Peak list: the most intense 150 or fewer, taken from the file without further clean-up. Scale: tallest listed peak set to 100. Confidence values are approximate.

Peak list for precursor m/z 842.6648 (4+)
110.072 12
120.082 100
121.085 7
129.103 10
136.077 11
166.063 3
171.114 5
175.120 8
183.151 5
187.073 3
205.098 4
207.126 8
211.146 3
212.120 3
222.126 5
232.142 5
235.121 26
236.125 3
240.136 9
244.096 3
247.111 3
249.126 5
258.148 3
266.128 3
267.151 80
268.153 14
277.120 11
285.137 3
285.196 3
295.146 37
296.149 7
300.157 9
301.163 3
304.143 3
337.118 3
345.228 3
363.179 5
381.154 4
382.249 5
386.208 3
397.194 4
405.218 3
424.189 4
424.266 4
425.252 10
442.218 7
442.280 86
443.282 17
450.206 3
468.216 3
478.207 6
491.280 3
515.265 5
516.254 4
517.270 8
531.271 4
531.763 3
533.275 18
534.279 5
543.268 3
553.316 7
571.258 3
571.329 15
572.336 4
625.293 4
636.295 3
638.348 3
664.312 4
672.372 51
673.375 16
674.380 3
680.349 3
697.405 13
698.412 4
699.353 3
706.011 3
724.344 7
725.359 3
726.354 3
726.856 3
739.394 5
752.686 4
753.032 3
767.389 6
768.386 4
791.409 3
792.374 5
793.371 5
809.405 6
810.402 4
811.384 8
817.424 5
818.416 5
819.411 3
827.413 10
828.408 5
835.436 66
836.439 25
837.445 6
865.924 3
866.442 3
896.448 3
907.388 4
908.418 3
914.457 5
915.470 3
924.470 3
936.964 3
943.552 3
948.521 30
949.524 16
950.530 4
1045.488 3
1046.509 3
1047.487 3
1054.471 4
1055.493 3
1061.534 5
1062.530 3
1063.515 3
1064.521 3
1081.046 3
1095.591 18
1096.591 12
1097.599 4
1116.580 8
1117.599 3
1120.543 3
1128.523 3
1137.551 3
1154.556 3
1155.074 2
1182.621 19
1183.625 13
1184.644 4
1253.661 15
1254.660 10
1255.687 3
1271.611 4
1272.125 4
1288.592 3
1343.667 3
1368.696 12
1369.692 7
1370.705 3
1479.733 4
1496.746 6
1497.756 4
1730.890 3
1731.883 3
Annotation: 110.072 -> H immonium | 120.082 -> F immonium | 121.085 -> F immonium+i | 136.077 -> Y immonium | 171.114 -> internal-LG | 175.120 -> y1 | 183.151 -> internal-PL-28 | 187.073 -> internal-GE | 205.098 -> internal-FG | 207.126 -> internal-PH-28 | 211.146 -> internal-PL | 232.142 -> y2 | 235.121 -> internal-PH | 236.125 -> internal-PH+i | 244.096 -> internal-QD | 247.111 -> b2-64 | 266.128 -> internal-HQ | 285.137 -> internal-HF | 345.228 -> y3 | 363.179 -> internal-QPH | 381.154 -> internal-HQD | 424.189 -> b3 | 424.266 -> y4-18 | 425.252 -> y4-17 | 442.280 -> y4 | 443.282 -> y4+i | 478.207 -> internal-PHQD | 531.271 -> b8^2 | 543.268 -> a4 | 553.316 -> y5-18 | 571.258 -> b4 | 571.329 -> y5 | 572.336 -> y5+i | 672.372 -> y6 | 673.375 -> y6+i | 674.380 -> y6+2i | 699.353 -> b5 | 809.405 -> b6-18 | 810.402 -> b6-18+i | 817.424 -> y7-18 | 818.416 -> y7-17 | 827.413 -> b6 | 835.436 -> y7 | 836.439 -> y7+i | 837.445 -> y7+2i | 924.470 -> b7 | 948.521 -> y8 | 949.524 -> y8+i | 950.530 -> y8+2i | 1061.534 -> b8 | 1062.530 -> b8+i | 1095.591 -> y9 | 1096.591 -> y9+i | 1097.599 -> y9+2i | 1128.523 -> b20-17^2 | 1182.621 -> y10 | 1183.625 -> y10+i | 1253.661 -> y11 | 1254.660 -> y11+i | 1368.696 -> y12 | 1369.692 -> y12+i | 1370.705 -> y12+2i | 1479.733 -> y13-17 | 1496.746 -> y13 | 1497.756 -> y13+i
Potential peptides:
* M[+15.9949]YIFKQPHFGGEVSPHQDASFLYTEPLGR 0.99
Mods: oxidation on M1 | Precursor error: +5.0 ppm | Species: Homo sapiens | Measured neutral mass: 3366.630 Da | Residues whose order the peaks leave open: M1-I3, F9-H16

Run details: The sample was taken from Homo sapiens. Dissociation method: HCD.